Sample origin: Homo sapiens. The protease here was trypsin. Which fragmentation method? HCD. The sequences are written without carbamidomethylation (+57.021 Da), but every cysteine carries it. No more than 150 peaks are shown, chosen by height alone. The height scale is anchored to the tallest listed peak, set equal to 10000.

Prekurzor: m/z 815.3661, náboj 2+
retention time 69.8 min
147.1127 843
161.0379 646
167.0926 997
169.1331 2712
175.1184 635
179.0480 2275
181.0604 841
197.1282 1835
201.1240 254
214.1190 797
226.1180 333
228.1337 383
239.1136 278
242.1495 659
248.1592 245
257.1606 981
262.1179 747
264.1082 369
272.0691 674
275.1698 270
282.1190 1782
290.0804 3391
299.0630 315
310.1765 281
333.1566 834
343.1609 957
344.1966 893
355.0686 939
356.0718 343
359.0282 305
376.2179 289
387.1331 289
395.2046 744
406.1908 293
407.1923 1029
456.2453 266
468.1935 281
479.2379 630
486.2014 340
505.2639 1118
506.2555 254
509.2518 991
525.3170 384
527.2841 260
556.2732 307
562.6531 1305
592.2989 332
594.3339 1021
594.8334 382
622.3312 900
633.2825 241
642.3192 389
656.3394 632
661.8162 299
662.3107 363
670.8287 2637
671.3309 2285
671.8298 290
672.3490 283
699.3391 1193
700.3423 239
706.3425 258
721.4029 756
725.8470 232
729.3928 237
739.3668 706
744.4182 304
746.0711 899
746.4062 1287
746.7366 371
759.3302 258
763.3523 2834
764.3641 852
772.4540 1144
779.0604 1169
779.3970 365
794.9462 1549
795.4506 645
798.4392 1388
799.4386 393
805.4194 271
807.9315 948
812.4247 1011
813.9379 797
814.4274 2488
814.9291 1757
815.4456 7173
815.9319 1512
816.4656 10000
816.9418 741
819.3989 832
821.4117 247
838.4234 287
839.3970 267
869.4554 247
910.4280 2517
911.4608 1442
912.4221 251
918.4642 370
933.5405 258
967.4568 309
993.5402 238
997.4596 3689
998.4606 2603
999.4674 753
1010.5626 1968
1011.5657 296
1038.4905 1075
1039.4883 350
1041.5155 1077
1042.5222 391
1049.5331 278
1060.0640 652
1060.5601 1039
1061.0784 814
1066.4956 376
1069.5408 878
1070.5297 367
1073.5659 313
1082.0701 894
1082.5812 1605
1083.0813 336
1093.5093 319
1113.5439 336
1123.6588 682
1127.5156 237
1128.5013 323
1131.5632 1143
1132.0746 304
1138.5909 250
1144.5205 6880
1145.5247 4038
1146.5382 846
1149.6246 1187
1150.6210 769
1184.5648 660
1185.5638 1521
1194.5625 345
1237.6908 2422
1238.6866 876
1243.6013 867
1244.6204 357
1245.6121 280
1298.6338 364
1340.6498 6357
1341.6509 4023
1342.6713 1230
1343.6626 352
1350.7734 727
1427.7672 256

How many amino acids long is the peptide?
It contains 14 residues.

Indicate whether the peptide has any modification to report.
Yes, it is modified: deamidation on Q2.

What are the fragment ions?
147.1127 = y1, 248.1592 = y2, 272.0691 = b2-H2O, 290.0804 = b2, 344.1966 = int. PVF, 376.2179 = y3, 387.1331 = b3, 468.1935 = b4-H2O, 486.2014 = b4, 505.2639 = y4, 592.2989 = y5, 661.8162 = y12-H2O++, 662.3107 = y12-NH3++, 670.8287 = y12++, 671.3309 = y12++ 13C, 671.8298 = y12++ 13C2, 706.3425 = y6, 763.3523 = y7, 910.4280 = y8, 997.4596 = y9, 998.4606 = y9 13C, 999.4674 = y9 13C2, 1144.5205 = y10, 1145.5247 = y10 13C, 1243.6013 = y11, 1340.6498 = y12, 1341.6509 = y12 13C

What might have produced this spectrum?
CQ[Deamidated]PVFSFGNSEQTK
Assignment confidence: 99%

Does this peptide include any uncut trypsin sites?
Count: 0.

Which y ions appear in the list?
y1, y2, y3, y4, y5, y6, y7, y8, y9, y10, y11 and y12.

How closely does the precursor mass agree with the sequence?
theoretical_mz=815.3643; error=+2.2 ppm.

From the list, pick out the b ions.
b2, b3 and b4.